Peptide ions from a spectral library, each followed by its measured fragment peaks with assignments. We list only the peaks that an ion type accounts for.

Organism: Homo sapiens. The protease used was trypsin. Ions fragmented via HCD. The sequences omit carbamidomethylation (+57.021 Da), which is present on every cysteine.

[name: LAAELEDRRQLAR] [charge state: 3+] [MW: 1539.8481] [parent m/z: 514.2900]
[115.087,6] (internal AA-CO)
[143.081,6] (internal AA)
[157.109,12] (y_1-H2O)
[157.133,51] (a_2)
[173.092,5] (internal AE-CO)
[175.119,29] (y_1)
[185.128,38] (b_2)
[201.087,9] (internal AE)
[243.134,6] (internal EL)
[256.165,10] (b_3)
[272.124,6] (internal AAE)
[314.171,6] (internal AEL)
[322.204,16] (y_5²⁺)
[385.207,10] (b_4)
[391.741,35] (y_6-NH3²⁺)
[400.254,100] (y_6²⁺)
[448.761,8] (y_7-H2O²⁺)
[452.914,8] (y_11³⁺)
[453.250,13] (y_11³⁺+i)
[476.594,14] (y_12³⁺)
[476.928,15] (y_12³⁺+i)
[487.300,10] (y_4)
[508.285,7] (p-H2O³⁺)
[508.620,9] (p-NH3³⁺)
[527.786,5] (b_9²⁺)
[569.824,5] (y_9-H2O²⁺)
[570.321,14] (y_9-NH3²⁺)
[578.829,5] (y_9²⁺)
[591.816,10] (b_10²⁺)
[592.314,11] (b_10²⁺+i)
[627.330,10] (b_6)
[634.348,5] (y_10-H2O²⁺)
[634.842,9] (y_10-NH3²⁺)
[639.848,6] (b_11-NH3²⁺)
[643.403,8] (y_5)
[669.865,31] (y_11-H2O²⁺)
[670.361,60] (y_11-NH3²⁺)
[678.869,10] (y_11²⁺)
[679.369,13] (y_11²⁺+i)
[683.872,5] (b_12²⁺)
[705.383,14] (y_12-H2O²⁺)
[705.877,51] (y_12-NH3²⁺)
[714.391,7] (y_12²⁺)
[742.360,7] (b_7)
Match probability: 99%

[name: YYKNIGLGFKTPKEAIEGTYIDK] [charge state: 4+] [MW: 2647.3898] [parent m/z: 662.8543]
[102.055,10] (E immonium)
[120.080,24] (F immonium)
[129.102,81] (y_1-H2O)
[130.086,10] (y_1-NH3)
[136.075,100] (Y immonium)
[147.112,16] (y_1)
[159.076,16] (internal GT)
[187.071,11] (internal EG)
[200.139,8] (internal NI-CO)
[201.087,4] (internal EA)
[226.153,8] (internal PK)
[228.133,7] (internal NI)
[262.139,20] (y_2)
[292.165,6] (internal YK)
[299.138,37] (a_2)
[327.132,6] (b_2)
[375.221,5] (y_3)
[538.282,6] (y_4)
[569.271,6] (b_4)
[639.328,5] (y_5)
[682.354,5] (b_5)
[696.354,22] (y_6)
[732.881,5] (y_13²⁺)
[739.367,6] (b_6)
[774.765,8] (y_21³⁺)
[825.396,26] (y_7)
[938.481,9] (y_8)
[984.018,7] (y_18²⁺)
[1009.506,6] (y_9)
Match probability: 99%